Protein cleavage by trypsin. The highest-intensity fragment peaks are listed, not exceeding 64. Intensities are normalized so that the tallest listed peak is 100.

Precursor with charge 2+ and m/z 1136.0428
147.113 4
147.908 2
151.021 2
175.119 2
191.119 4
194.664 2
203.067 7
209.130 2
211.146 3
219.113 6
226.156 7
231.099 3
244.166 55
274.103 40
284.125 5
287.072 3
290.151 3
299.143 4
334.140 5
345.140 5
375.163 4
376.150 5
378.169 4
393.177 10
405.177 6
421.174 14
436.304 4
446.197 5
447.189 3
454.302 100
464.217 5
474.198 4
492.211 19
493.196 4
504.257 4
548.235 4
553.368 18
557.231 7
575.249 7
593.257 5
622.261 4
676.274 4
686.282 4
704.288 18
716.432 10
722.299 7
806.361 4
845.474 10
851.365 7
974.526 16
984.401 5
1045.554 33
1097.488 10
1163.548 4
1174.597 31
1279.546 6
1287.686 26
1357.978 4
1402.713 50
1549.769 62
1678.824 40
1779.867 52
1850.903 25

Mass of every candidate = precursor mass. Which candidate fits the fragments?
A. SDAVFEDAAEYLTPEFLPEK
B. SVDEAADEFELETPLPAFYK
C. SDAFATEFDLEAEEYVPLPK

SDAFATEFDLEAEEYVPLPK, labeled C. For the b and y ions, the match counts are 3 for A, 1 for B and 23 for C.

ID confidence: secure
Peak identities:
147.113 y1
191.119 int(AF-CO)
203.067 b2
211.146 int(PL)
219.113 int(AF)
226.156 y2-H2O
231.099 int(TE)
244.166 y2
274.103 b3
290.151 int(AFA)
334.140 int(DAF)
378.169 int(TEF)
393.177 a4
405.177 int(DAFA)
421.174 b4
454.302 y4
464.217 a5
474.198 b5-H2O
492.211 b5
493.196 int(TEFD)
553.368 y5
575.249 b6-H2O
593.257 b6
704.288 b7-H2O
716.432 y6
722.299 b7
845.474 y7
851.365 b8-H2O
974.526 y8
984.401 b9
1045.554 y9
1097.488 b10
1174.597 y10
1279.546 b12-H2O
1287.686 y11
1402.713 y12
1549.769 y13
1678.824 y14
1779.867 y15
1850.903 y16